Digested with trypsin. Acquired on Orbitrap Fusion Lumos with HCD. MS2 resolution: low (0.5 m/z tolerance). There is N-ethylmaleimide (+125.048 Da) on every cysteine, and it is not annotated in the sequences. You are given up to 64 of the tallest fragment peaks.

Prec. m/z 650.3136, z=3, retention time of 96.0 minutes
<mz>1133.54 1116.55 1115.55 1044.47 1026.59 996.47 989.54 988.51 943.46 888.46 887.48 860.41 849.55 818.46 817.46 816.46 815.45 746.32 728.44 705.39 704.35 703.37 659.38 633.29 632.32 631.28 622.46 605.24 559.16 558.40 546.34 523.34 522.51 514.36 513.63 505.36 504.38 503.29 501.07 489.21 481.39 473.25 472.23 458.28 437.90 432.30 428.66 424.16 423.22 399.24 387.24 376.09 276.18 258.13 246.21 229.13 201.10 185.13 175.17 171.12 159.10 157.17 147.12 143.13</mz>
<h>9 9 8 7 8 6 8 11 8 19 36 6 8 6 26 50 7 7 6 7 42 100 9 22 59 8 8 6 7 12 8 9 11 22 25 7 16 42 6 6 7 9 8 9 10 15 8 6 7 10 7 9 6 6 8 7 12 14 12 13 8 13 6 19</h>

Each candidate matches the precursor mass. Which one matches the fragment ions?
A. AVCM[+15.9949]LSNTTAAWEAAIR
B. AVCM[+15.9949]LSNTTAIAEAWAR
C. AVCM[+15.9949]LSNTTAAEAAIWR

Option B: AVCM[+15.9949]LSNTTAIAEAWAR. How many b and y ions match? 12 for A, 16 for B and 11 for C.

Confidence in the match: near certain, 99%
Marked peaks:
703.37	y(6)
632.32	y(5)
816.46	y(7)
503.29	y(4)
704.35	y(6) iso1
887.48	y(8)
817.46	y(7) iso1
633.29	y(5) iso1
888.46	y(8) iso1
143.13	a(2)
504.38	y(4) iso1
432.30	y(3)
157.17	y(1)-H2O
171.12	b(2)
558.40	b(10)-H2O^2+
175.17	y(1)
988.51	y(9)
399.24	b(3)
659.38	b(5) or b(12)^2+
1133.54	b(10)
546.34	b(4)
943.46	b(8)-H2O
246.21	y(2)
159.10	imm. W
631.28	a(5)
1115.55	b(10)-H2O
989.54	y(9) iso1
472.23	b(8)-H2O^2+
746.32	b(6)
481.39	b(8)^2+
1044.47	b(9)-H2O
229.13	y(2)-NH3
860.41	b(7)